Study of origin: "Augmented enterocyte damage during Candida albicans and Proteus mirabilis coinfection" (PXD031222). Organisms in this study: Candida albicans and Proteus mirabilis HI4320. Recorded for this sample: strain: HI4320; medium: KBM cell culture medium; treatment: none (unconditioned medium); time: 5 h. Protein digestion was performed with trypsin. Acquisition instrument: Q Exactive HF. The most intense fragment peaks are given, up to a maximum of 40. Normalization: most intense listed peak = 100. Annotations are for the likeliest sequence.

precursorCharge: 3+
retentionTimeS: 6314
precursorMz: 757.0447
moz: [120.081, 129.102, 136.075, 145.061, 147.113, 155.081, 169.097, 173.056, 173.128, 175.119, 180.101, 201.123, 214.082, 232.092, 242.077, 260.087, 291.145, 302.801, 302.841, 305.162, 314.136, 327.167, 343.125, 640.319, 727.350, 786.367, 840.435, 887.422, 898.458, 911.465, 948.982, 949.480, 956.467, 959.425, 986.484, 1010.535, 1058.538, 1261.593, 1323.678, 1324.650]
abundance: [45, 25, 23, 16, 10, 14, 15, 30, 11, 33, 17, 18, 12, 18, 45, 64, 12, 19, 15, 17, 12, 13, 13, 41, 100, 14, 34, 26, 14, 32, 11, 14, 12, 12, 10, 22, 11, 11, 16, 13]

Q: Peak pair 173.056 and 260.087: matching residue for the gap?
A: The match is serine (S): gap 87.031, residue mass 87.032.

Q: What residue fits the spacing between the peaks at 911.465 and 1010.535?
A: The match is valine (V): gap 99.070, residue mass 99.068.

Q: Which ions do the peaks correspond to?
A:
immonium F 120.081
a2 145.061
b2 173.056
internal-SI-CO 173.128
y1 175.119
internal-SI 201.123
a3 232.092
b3-H2O 242.077
b3 260.087
y2-NH3 305.162
internal-PTD 314.136
y6 640.319
y7 727.350
y8 840.435
y17(2+) 898.458
y9 911.465
y18(2+) 948.982
y18(2+) iso1 949.480
y10 1010.535
y13 1323.678

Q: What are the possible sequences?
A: DGSITTTNRPTDVAISGGGFFR - 99%